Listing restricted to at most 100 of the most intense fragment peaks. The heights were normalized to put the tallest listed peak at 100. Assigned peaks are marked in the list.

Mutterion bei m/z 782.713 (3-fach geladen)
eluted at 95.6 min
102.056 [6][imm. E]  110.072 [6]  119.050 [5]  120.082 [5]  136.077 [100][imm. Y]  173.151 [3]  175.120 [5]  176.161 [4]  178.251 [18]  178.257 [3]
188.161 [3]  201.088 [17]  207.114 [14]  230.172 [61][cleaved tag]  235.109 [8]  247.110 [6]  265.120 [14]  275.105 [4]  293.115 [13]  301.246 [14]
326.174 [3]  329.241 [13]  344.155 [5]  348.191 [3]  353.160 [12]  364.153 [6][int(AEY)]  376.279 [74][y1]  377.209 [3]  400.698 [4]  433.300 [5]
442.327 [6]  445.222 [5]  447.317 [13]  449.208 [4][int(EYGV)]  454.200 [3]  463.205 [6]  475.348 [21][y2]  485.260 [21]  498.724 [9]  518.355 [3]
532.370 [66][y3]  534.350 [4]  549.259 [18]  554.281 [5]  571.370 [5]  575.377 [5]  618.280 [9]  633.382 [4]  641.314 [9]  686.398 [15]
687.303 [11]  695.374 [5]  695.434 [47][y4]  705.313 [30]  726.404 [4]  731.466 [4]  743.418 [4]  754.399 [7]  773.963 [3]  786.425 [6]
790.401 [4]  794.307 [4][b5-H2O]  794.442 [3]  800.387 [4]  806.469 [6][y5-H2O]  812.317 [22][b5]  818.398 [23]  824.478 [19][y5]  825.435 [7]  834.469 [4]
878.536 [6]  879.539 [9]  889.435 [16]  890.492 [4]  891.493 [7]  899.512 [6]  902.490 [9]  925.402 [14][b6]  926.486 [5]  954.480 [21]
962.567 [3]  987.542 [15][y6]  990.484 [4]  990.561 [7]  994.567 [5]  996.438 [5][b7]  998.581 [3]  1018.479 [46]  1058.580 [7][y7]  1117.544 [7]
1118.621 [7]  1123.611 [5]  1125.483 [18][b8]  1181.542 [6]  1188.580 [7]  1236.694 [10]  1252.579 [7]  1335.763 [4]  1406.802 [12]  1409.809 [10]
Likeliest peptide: (tmt)-M(diox)GDC(cam)SLAEYAYEYGVK(tmt), probable, 85%
Elemental formula: C97[13C]8H158N20[15N]2O34S2
Monoisotopic mass: 2345.0961 Da
Matched intensity: 42%
Backbone bonds with an ion: 11 of 15
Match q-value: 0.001
Protein's organism: Desulfitobacterium hafniense
Order not shown by the fragments: M1-S5

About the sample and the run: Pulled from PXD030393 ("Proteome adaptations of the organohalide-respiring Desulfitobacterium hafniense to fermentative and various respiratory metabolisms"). The sample comes from Desulfitobacterium hafniense DCB-2. The proteins were cleaved with trypsin. Spectra from Orbitrap Fusion Lumos, fragmentation method HCD.